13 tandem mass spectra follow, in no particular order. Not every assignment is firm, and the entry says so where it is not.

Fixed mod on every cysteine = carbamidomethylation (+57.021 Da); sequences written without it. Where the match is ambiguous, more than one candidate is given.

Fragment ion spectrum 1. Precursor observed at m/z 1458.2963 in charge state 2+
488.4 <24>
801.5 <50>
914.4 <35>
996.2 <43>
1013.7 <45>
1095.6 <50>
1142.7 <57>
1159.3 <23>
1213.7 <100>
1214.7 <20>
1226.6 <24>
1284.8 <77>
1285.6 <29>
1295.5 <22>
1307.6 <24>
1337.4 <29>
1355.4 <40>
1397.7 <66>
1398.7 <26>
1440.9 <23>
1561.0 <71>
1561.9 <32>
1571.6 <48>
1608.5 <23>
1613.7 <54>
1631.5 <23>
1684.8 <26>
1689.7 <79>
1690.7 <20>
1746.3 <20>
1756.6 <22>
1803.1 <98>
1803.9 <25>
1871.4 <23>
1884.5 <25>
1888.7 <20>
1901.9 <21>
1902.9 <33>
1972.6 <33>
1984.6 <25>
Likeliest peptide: IGTGAPVYLAAVLEYLAAEVLELAGNAAR
Estimated probability: 0.90
Peak labels: 1213.7 y12 | 1803.1 y17 | 1689.7 y16 | 1284.8 y13 | 1561.0 y15 | 1397.7 y14 | 1142.7 y11 | 801.5 y8 | 1095.6 b12-H2O | 1013.7 y10 | 914.4 y9 | 1902.9 b19 | 1561.9 y15 iso1 | 1398.7 y14 iso1 | 1684.8 b17-H2O | 1803.9 y17 iso1 | 1226.6 b13 | 488.4 y5 | 1901.9 y18 | 1214.7 y12 iso1 | 1690.7 y16 iso1

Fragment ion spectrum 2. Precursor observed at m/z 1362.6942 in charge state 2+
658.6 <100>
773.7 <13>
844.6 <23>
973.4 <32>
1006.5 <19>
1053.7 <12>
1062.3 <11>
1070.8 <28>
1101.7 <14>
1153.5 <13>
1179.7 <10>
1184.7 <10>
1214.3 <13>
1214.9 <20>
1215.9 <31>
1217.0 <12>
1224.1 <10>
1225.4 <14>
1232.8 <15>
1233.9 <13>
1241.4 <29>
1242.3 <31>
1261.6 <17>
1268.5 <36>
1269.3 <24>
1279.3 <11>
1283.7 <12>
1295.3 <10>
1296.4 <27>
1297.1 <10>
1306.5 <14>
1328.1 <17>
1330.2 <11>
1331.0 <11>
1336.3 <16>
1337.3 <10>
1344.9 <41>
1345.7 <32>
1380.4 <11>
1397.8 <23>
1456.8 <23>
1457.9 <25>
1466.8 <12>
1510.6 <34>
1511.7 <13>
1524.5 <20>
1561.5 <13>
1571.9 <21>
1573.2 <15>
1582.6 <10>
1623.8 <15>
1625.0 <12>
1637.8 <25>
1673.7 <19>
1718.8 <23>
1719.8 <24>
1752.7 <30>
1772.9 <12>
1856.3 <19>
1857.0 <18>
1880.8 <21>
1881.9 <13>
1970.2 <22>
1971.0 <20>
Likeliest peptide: IENVEGLNHFDEILQEADGIILSR
Estimated probability: 0.99
Peak labels: 658.6 y6 | 1268.5 b11 | 1510.6 b13 | 973.4 y9 | 1070.8 y19^2+ | 1457.9 y13 iso1 | 1719.8 y15 iso1 | 844.6 y8 | 1718.8 y15 | 1456.8 y13 | 1397.8 b12 | 1970.2 y17 | 1571.9 y14 | 1880.8 b16 | 1214.9 y11 | 1006.5 b9 | 1623.8 b14 | 1306.5 y23^2+ | 1101.7 y10 | 1153.5 b10 | 1881.9 b16 iso1 | 773.7 y7 | 1511.7 b13 iso1 | 1184.7 y21^2+

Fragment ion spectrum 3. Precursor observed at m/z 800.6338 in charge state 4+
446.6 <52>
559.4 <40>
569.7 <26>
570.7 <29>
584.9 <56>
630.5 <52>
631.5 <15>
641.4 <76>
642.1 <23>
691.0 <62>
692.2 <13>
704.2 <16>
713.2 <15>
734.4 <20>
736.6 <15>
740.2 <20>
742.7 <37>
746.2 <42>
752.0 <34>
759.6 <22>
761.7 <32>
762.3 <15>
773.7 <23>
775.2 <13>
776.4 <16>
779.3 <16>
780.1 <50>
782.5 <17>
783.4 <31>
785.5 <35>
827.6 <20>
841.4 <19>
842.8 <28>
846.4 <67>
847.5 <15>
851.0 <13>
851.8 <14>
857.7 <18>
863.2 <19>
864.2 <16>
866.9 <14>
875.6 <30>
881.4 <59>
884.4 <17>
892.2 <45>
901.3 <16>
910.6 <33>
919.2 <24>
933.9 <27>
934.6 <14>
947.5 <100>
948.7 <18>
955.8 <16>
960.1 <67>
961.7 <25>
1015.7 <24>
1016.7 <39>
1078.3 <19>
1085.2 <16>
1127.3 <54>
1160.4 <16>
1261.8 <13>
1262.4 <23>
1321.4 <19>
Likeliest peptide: GVDEFSHCVHLVSWEKENVTSEALEAAR
Estimated probability: 0.99
Peak labels: 947.5 y9 | 641.4 b11^2+ | 846.4 y8 | 960.1 y17^2+ | 691.0 b12^2+ | 881.4 b23^3+ | 584.9 b10^2+ | 1127.3 b19^2+ | 630.5 y6 | 446.6 y4 | 892.2 b15^2+ | 559.4 y5 | 1016.7 y18^2+ | 785.5 b20^3+ | 752.0 b19^3+ | 910.6 y16^2+ | 759.6 y7 | 734.4 b13^2+ | 827.6 b14^2+ | 1321.4 b23^2+ | 1160.4 y11 | 1085.2 y19^2+ | 847.5 y8 iso1 | 631.5 y6 iso1 | 866.9 y15^2+

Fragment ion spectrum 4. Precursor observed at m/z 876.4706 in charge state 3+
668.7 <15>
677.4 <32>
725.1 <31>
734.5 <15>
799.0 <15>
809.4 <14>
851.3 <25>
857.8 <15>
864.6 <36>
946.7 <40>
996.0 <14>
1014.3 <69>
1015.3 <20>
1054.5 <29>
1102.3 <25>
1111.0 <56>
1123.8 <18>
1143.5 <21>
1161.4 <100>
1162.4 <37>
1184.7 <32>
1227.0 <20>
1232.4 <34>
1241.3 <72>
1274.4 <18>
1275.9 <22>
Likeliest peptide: QKVDAGADLIITQLFYDTDIFLK
Estimated probability: 0.99
Peak labels: 1161.4 y9 | 1241.3 b22^2+ | 1014.3 y8 | 1111.0 b20^2+ | 946.7 b17^2+ | 1162.4 y9 iso1 | 1184.7 b21^2+ | 677.4 b13^2+ | 1054.5 b19^2+ | 851.3 y7 | 1102.3 b20-H2O^2+ or b20-NH3^2+ | 1143.5 y9-H2O | 1015.3 y8 iso1 | 1274.4 y10 | 668.7 b13-NH3^2+ or b13-H2O^2+ | 809.4 y13^2+

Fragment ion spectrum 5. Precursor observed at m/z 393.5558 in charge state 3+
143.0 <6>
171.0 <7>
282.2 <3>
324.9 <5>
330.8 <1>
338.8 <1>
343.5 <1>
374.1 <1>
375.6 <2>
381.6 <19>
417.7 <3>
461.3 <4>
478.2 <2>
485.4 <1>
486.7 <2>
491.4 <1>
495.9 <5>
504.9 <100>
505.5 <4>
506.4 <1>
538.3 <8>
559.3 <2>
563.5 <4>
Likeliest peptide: GISSSAIPYKR
Estimated probability: 0.50
Runners-up: GISSSALPYKR, probability 0.50
I/L variants: identical fragment masses.
Peak labels under the best match: 504.9 y9^2+ | 171.0 b2 | 143.0 a2 | 495.9 y9-H2O^2+ | 461.3 y8^2+ | 563.5 y4 | 417.7 y7^2+ | 282.2 y4^2+

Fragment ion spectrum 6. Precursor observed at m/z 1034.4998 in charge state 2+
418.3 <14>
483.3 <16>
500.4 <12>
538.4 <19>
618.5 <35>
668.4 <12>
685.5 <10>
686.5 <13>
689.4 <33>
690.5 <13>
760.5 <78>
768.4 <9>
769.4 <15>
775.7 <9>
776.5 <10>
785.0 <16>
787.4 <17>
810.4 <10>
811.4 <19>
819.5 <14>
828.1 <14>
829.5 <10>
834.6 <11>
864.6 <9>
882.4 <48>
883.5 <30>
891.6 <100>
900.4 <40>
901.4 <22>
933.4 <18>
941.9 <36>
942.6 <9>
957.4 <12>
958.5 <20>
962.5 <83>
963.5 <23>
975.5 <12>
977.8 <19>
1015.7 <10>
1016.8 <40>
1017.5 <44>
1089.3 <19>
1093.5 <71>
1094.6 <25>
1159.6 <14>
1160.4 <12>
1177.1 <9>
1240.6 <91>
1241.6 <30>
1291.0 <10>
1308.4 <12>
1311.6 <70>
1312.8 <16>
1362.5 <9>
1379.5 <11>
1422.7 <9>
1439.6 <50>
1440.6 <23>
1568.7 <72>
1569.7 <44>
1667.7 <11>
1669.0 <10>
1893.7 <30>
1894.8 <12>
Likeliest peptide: NATNVEQAFMAMAASIKDR
Estimated probability: 0.99
Peak labels: 891.6 y8 or y16^2+ | 1240.6 y11 | 962.5 y9 | 760.5 y7 | 1568.7 y14 | 1093.5 y10 | 1311.6 y12 | 1439.6 y13 | 1569.7 y14 iso1 | 941.9 y17^2+ | 618.5 y5 | 689.4 y6 | 1241.6 y11 iso1 | 1893.7 b18 | 1094.6 y10 iso1 | 963.5 y9 iso1 | 1440.6 y13 iso1 | 958.5 b9-NH3 | 811.4 b8-NH3 | 977.8 y18^2+ | 538.4 y10-H2O^2+ | 483.3 b5-NH3 | 785.0 y14^2+ | 1312.8 y12 iso1 | 1159.6 b11-H2O | 418.3 y3 | 690.5 y6 iso1 | 1894.8 b18 iso1 | 975.5 b9 | 1308.4 b12 | 957.4 b9-H2O | 1160.4 b11-H2O iso1 | 500.4 b5 | 1379.5 b13 | 1667.7 y15 | 834.6 y15^2+ | 810.4 b8-H2O | 1422.7 y13-NH3 or a14 | 1362.5 b13-NH3

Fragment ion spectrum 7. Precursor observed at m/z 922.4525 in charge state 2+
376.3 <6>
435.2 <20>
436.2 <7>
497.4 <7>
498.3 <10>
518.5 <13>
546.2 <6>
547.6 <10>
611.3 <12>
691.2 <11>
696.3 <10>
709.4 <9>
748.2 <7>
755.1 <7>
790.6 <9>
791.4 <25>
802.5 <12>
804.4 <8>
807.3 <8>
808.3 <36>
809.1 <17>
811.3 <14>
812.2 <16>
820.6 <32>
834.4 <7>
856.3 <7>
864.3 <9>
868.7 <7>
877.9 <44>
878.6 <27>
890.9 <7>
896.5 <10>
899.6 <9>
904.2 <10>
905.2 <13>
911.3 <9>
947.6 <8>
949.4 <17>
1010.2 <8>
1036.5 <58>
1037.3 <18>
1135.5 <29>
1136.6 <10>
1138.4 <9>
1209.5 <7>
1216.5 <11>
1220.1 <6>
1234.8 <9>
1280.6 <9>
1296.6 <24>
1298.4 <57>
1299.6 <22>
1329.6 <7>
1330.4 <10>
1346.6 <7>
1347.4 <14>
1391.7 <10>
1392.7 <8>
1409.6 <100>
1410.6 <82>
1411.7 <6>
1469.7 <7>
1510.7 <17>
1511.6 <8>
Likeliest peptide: FLDGIYVSDKGTITEDA
Estimated probability: 0.99
Peak labels: 1409.6 b13 | 1410.6 b13 iso1 | 1036.5 y10 | 1298.4 y12 | 877.9 b16^2+ | 808.3 b7 | 820.6 b15^2+ | 1135.5 y11 | 1296.6 b12 | 435.2 y4 | 1037.3 y10 iso1 | 949.4 y9 | 1510.7 b14 | 691.2 b6-H2O | 1391.7 b13-H2O | 1136.6 y11 iso1 | 1280.6 y12-H2O | 709.4 b6 | 1138.4 b10 | 1392.7 b13-H2O iso1 | 1511.6 b14 iso1 | 436.2 y4 iso1 | 834.4 y8 | 376.3 b3 | 546.2 b5

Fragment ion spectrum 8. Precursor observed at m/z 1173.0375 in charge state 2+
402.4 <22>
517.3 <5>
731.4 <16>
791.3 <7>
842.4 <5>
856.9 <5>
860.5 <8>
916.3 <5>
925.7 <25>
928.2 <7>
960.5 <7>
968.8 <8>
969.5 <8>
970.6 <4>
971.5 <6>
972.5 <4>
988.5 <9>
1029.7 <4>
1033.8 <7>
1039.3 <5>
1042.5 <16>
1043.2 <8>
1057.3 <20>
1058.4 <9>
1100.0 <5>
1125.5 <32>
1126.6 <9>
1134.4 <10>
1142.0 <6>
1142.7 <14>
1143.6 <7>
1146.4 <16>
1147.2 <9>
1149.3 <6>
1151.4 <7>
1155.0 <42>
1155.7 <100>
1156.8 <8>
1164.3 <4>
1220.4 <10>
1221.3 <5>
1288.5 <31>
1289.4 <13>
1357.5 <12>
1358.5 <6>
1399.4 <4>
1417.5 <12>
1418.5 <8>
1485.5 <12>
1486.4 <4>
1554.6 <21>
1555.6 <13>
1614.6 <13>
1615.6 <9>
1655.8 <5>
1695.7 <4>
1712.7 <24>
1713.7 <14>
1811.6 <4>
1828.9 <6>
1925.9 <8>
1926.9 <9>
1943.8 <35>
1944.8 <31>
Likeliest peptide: FNFSHGTHEYHQETLDNLR
Estimated probability: 0.99
Peak labels: 1943.8 b16 | 1125.5 y9 | 1944.8 b16 iso1 | 1288.5 y10 | 925.7 y15^2+ | 1712.7 y14 | 1554.6 y12 | 1057.3 b9 | 1042.5 y17^2+ | 731.4 y6 | 1713.7 y14 iso1 | 1555.6 y12 iso1 | 1614.6 b13 | 1289.4 y10 iso1 | 1357.5 b11 | 1417.5 y11 | 1485.5 b12 | 1220.4 b10 | 988.5 y8 | 1126.6 y9 iso1 | 1615.6 b13 iso1 | 1058.4 b9 iso1 | 968.8 y16^2+ | 860.5 y7 | 1418.5 y11 iso1 | 928.2 b8 | 791.3 b7 | 1358.5 b11 iso1 | 856.9 y14^2+ | 1221.3 b10 iso1 | 1655.8 y13 | 1039.3 b9-H2O | 916.3 y15-H2O^2+ | 517.3 y4 | 842.4 y7-H2O | 1486.4 b12 iso1 | 1695.7 y14-NH3 | 1399.4 y11-H2O | 1811.6 b15-NH3

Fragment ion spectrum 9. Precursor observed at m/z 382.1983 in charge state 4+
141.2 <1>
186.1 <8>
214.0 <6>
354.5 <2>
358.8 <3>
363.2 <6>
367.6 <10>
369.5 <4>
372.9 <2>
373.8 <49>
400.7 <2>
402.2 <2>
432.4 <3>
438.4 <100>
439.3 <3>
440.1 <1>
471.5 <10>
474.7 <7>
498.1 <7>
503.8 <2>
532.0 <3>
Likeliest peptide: NVIHGSDSVENARK
Estimated probability: 0.98
Peak labels: 438.4 y12^3+ | 471.5 y13^3+ | 186.1 a2 | 214.0 b2 | 532.0 y10^2+ | 358.8 y6^2+

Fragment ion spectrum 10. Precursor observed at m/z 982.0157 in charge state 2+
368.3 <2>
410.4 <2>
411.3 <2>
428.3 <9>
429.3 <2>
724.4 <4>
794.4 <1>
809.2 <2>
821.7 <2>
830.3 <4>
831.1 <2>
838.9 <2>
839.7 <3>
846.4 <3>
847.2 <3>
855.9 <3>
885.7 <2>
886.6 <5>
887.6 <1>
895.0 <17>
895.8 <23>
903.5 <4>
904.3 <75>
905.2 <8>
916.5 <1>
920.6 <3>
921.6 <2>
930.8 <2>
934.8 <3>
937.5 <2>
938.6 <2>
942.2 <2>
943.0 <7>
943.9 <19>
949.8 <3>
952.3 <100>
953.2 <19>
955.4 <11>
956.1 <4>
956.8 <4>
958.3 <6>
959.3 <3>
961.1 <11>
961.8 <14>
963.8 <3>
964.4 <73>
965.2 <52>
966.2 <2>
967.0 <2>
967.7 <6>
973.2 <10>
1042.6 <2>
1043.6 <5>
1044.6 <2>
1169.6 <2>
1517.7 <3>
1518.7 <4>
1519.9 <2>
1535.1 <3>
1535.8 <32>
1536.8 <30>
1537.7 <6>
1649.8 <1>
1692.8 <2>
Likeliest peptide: SAKPPSRPFGSGPPGDRPR
Estimated probability: 0.90
Peak labels: 1535.8 b16 | 1536.8 b16 iso1 | 895.0 b18^2+ | 973.2 parent-H2O^2+ | 428.3 y3 | 1518.7 b16-NH3 | 724.4 b7 | 1517.7 b16-H2O | 920.6 y9-H2O | 410.4 y3-H2O | 1169.6 b12 | 1519.9 b16-NH3 iso1 | 429.3 y3 iso1 | 794.4 y7

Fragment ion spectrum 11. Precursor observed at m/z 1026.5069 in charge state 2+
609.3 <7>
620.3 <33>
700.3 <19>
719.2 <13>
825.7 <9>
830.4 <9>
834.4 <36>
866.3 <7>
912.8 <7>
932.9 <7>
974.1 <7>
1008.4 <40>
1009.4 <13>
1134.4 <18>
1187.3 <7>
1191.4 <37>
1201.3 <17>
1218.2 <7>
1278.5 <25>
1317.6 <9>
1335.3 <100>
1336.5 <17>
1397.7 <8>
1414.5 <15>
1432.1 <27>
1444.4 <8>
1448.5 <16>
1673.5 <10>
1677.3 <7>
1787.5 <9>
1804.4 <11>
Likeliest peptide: GGIFNDLGSGSNVDVCVITK
Estimated probability: 0.99
Peak labels: 1335.3 y13 | 1191.4 y11 | 834.4 y7 | 620.3 y5 | 1278.5 y12 | 700.3 b7-NH3 | 1134.4 y10 | 1201.3 b13-NH3 | 1336.5 y13 iso1 | 1448.5 y14 | 1414.5 b15-H2O | 719.2 y6 | 1804.4 b18 | 1673.5 b17-H2O | 1787.5 b18-NH3 | 1317.6 y13-H2O | 830.4 y16-H2O^2+ | 1218.2 b13 | 912.8 y17^2+

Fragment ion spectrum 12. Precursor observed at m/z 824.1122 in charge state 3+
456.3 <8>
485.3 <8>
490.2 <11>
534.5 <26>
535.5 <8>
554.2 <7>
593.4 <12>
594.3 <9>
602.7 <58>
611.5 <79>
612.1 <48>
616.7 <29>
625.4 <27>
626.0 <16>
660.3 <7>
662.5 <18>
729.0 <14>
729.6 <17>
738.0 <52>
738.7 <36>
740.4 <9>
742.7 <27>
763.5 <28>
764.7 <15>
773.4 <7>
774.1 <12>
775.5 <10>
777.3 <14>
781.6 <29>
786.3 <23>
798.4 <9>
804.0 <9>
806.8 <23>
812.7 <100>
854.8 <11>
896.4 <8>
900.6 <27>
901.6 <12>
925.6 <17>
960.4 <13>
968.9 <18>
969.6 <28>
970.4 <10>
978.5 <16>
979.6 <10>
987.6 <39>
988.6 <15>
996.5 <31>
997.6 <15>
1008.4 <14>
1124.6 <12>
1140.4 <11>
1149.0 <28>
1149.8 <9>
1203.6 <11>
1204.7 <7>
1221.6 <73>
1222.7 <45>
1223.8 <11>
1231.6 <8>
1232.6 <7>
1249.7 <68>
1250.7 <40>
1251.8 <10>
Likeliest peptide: EAVRHFGKAPGVPHSHTKPYVR
Estimated probability: 0.99
Peak labels: 611.5 y10^2+ | 1221.6 y10 | 1249.7 b12 | 738.0 y13^2+ | 1222.7 y10 iso1 | 1250.7 b12 iso1 | 987.6 y8 | 996.5 b9 | 1149.0 b21^2+ | 763.5 y6 | 900.6 y7 | 742.7 b14^2+ | 625.4 b12^2+ | 534.5 y4 | 786.3 b15^2+ | 662.5 y5 | 968.9 b18^2+ | 925.6 b8 | 978.5 b9-H2O | 988.6 y8 iso1 | 764.7 y6 iso1 | 997.6 b9 iso1 | 901.6 y7 iso1 | 1124.6 y9 | 593.4 b5 | 1203.6 y10-H2O | 854.8 b16^2+ | 979.6 b9-H2O iso1 | 740.4 b6 | 456.3 b4 | 535.5 y4 iso1 | 773.4 y14^2+

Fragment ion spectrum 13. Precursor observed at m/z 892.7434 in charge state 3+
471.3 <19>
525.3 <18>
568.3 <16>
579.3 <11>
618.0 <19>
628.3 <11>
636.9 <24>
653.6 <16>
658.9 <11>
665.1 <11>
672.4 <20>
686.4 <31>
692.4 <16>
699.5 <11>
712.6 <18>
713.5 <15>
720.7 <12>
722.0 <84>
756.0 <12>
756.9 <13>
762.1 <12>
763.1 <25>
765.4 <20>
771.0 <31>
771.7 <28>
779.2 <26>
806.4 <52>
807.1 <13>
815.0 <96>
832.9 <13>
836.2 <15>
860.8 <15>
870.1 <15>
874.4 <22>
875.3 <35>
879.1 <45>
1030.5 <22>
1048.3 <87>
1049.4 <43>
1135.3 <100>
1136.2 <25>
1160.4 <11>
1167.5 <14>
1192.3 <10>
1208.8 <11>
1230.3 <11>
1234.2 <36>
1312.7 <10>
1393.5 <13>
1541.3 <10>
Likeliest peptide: CNLEGHGGYVNAVAVSPDGSLCASGGK
Estimated probability: 0.90
Peak labels: 1135.3 y12 | 815.0 b16^2+ | 1048.3 y11 | 722.0 b14^2+ | 1234.2 y13 | 771.0 b15^2+ | 686.4 b13^2+ | 779.2 y8 | 1136.2 y12 iso1 | 636.9 b12^2+ | 618.0 y13^2+ | 653.6 y14^2+ | 568.3 y12^2+ | 692.4 y7 | 836.2 y9 | 762.1 y8-NH3 or b15-H2O^2+ | 720.7 y23^3+ | 1208.8 b24^2+ | 579.3 y6

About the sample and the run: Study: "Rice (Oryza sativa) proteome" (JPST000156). Organism(s): Oryza sativa. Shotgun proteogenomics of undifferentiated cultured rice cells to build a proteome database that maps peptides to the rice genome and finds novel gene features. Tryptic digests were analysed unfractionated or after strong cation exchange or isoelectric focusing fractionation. Proteins were proteolysed with trypsin. Data were collected on LTQ Orbitrap. The fragment scans are low resolution (about ±0.5 m/z).